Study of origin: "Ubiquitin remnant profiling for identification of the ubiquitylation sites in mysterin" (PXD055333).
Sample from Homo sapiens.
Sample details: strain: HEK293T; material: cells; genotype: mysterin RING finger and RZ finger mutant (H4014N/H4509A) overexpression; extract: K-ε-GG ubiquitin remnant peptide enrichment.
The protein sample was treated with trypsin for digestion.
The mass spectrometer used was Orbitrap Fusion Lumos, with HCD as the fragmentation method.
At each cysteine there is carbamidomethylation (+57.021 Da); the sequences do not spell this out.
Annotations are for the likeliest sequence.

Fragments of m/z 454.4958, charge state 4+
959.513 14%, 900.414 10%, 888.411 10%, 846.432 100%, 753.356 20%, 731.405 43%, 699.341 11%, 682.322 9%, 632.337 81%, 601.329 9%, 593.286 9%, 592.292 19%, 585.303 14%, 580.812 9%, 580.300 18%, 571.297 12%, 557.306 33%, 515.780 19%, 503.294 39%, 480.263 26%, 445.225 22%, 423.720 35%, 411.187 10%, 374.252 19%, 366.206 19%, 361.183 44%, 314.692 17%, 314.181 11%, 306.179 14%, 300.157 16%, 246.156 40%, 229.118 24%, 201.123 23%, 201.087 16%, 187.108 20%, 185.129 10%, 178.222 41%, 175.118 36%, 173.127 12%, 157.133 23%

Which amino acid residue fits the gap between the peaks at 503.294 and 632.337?
They sit 129.043 apart, and that matches glutamate (E) (residue mass 129.043).

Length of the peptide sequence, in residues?
The peptide has 15 residues.

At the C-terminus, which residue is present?
Arginine (R).

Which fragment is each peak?
y1 175.12; y3 374.25; y4 503.29; y5 632.34; y6 731.41; y6++ 366.21; y7 846.43; y7++ 423.72; y8 959.51; y8++ 480.26; y9++ 515.78; y10++ 580.30; b2 201.12; b4 557.31; y10-H2O++ 571.30; a2 173.13; internal AI-CO 157.13; internal AI 185.13; internal EA 201.09; internal VE 229.12; internal VEA 300.16; internal NK[GG]VE 585.30

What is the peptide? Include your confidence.
LSNK[GG]VEAIDVEEAKR
Conf.: 99%

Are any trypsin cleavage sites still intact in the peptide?
No cut occurred after K14, so the count is 1.